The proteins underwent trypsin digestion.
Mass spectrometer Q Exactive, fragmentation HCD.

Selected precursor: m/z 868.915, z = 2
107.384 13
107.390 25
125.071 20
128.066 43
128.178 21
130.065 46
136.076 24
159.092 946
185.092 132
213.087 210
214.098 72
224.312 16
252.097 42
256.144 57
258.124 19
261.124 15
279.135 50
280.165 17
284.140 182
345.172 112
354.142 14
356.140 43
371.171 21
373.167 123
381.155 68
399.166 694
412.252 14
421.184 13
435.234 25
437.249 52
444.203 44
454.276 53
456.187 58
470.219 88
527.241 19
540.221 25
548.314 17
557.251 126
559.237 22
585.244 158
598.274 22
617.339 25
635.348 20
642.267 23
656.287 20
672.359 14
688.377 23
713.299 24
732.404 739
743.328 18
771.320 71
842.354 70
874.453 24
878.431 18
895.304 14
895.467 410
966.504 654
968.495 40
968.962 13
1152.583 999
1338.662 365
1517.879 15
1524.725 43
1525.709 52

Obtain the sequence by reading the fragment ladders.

Neutral precursor mass: 1735.815 Da, from m/z 868.915 at charge 2+.

y series, reading in from the C-terminus, initial value water plus a proton (19.018):
y2 279.135: +260.117 = a gap that may be L/I + M(+15.99), or P + Y (this step gives no order)
y3 435.234: +156.099 = R
y4 548.314: +113.080 = L/I
y5 635.348: +87.034 = S
y6 732.404: +97.056 = P
y7 895.467: +163.063 = Y
y8 966.504: +71.037 = A
y9 1152.583: +186.079 = W
y10 1338.662: +186.079 = W
Mass difference, last y ion to MH+: 398.16 = unidentified residues

From the N-terminus, the b series, with one proton (1.007) as its origin:
b2 213.087: +212.080 = a gap that may be D + P (this step gives no order)
b3 399.166: +186.079 = W
b4 585.244: +186.078 = W
b5 771.320: +186.076 = W
b6 842.354: +71.034 = A

Partial sequence: [212.080 Da]WWWAYPSLR[260.117 Da]. L stands for leucine or isoleucine, which have the same mass.

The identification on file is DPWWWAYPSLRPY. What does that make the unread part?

- DP: calculated 212.080, observed 212.080
- PY: calculated 260.116, observed 260.117
Calculated mass 1735.815 Da; observed 1735.815 Da.

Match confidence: confident
Peaks accounted for: {"279.14": "y2 +PY", "435.23": "y3 +R", "548.31": "y4 +L", "635.35": "y5 +S", "732.40": "y6 +P", "895.47": "y7 +Y", "966.50": "y8 +A", "1152.58": "y9 +W", "1338.66": "y10 +W", "213.09": "b2 +DP", "399.17": "b3 +W", "585.24": "b4 +W", "771.32": "b5 +W", "842.35": "b6 +A", "261.12": "y2-H2O", "617.34": "y5-H2O", "381.16": "b3-H2O", "185.09": "a2", "371.17": "a3", "557.25": "a4", "743.33": "a5", "256.14": "int(PW-CO)", "258.12": "int(WA)", "284.14": "int(PW)", "345.17": "int(WW-CO)", "373.17": "int(WW)", "421.18": "int(WAY)", "444.20": "int(WWA)", "454.28": "int(PSLR)", "470.22": "int(PWW)", "136.08": "imm(Y)", "159.09": "imm(W)"}